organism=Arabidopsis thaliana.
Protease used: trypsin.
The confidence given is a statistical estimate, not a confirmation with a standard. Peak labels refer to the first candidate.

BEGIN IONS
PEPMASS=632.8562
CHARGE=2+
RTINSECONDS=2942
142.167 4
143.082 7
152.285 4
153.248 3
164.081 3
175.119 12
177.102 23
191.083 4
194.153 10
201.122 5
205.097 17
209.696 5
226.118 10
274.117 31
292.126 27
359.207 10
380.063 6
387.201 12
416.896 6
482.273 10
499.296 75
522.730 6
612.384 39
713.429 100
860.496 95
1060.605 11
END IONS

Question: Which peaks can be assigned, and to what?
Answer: {"175.119": "y1+", "177.102": "a2+", "201.122": "internal SL", "205.097": "b2+", "226.118": "internal PQ", "274.117": "b3-H2O+", "292.126": "b3+", "387.201": "b4-H2O+", "482.273": "y4-NH3+", "499.296": "y4+", "612.384": "y5+", "713.429": "y6+", "860.496": "y7+", "1060.605": "y9+"}

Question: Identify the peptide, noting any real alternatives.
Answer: GFSLFTLPQVR - near certain

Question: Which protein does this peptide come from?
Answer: (thale cress) hypothetical protein (AT9943_LOCUS9299, A0A7G2EFV0), residues 239 to 249 (shared; other genes: 1).